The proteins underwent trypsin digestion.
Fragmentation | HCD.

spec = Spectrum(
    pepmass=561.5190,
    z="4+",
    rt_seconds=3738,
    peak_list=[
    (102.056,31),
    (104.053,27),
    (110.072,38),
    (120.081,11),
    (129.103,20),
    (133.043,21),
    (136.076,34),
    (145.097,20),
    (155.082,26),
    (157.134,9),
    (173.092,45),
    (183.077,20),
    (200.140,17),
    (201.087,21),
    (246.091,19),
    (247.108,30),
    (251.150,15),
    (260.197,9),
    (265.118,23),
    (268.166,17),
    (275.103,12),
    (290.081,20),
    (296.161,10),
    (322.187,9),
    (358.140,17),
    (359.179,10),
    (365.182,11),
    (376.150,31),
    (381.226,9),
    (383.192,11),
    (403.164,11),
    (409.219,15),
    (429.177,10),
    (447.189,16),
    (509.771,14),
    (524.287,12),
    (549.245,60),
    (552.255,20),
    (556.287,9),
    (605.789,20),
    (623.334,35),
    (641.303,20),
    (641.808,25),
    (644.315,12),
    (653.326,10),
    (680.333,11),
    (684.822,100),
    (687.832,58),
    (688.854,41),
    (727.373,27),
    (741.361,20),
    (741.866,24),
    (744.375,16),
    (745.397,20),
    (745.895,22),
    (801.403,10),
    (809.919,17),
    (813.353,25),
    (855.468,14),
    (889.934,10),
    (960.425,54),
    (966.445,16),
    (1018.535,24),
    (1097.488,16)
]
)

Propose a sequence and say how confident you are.
EYTAC[Carbamidomethyl]ELMNIYKTDNHLK
Match probability: 0.99
Other contenders: -

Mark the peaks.
a1+: 102.056
M immonium: 104.053
H immonium: 110.072
y1-H2O+: 129.103
C(cam) immonium: 133.043
Y immonium: 136.076
y2+: 260.197
a2+: 265.118
b2-H2O+: 275.103
b3-H2O+: 376.150
int C[Carbamidomethyl]EL: 403.164
b4-H2O+: 447.189
y8++: 509.771
y10++: 623.334
y11++: 688.854
y6+: 727.373
y12++: 745.397
y12++ isotope: 745.895
y13-NH3++: 801.403
y13++: 809.919
y7+: 855.468
y14++: 889.934
y8+: 1018.535

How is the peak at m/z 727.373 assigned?
What appears at m/z 727.373 is y6+, namely the last 6 residues (TDNHLK), charge 1+.

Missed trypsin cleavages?
Count: 1. Location: after K12.

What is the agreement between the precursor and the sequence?
The computed m/z is 561.5172; the error is therefore +3.1 ppm.

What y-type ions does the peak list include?
y2, y6, y7, y8, y10, y11, y12, y13 and y14.